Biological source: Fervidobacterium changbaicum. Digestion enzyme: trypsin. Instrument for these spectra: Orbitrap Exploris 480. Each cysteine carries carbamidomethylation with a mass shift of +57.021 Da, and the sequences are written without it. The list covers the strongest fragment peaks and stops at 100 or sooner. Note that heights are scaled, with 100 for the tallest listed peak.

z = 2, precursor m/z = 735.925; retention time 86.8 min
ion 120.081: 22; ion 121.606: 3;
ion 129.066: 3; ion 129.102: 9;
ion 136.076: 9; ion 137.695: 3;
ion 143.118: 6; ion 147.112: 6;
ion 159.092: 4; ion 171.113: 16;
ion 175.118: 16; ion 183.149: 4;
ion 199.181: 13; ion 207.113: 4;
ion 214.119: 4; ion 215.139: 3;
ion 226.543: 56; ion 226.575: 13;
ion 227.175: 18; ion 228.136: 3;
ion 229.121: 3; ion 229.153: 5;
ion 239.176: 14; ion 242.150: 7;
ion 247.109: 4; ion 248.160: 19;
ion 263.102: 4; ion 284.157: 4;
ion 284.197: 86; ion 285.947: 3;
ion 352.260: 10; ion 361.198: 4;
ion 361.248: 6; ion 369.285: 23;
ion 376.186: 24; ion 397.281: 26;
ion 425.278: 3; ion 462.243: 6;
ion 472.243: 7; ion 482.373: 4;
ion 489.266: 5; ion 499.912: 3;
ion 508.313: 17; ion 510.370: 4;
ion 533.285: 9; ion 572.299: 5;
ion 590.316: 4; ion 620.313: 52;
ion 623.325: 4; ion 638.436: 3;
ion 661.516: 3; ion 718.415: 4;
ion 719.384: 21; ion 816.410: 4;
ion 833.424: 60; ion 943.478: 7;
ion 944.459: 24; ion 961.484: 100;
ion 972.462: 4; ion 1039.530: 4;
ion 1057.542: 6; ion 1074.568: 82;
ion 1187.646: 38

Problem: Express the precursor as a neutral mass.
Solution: Evaluating 2 × (m/z − 1.00728) gives 1469.835 Da.

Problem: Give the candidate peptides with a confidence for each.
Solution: IGILLQNVSATWR
Confidence in the match: very high
Next best: -

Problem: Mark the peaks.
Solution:
175.118,y1
361.198,y2
462.243,y3
533.285,y4
620.313,y5
719.384,y6
833.424,y7
961.484,y8
1074.568,y9
1187.646,y10
171.113,b2
284.197,b3
397.281,b4
510.370,b5
943.478,y8-H2O
944.459,y8-NH3
472.243,y8-H2O++
1057.542,y9-NH3
143.118,a2
369.285,a4
482.373,a5
199.181,internal-IL-CO
214.119,internal-NV
227.175,internal-IL
242.150,internal-LQ
159.092,Imm-W

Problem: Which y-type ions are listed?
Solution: y1, y2, y3, y4, y5, y6, y7, y8, y9 and y10.

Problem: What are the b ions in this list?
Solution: b2, b3, b4 and b5.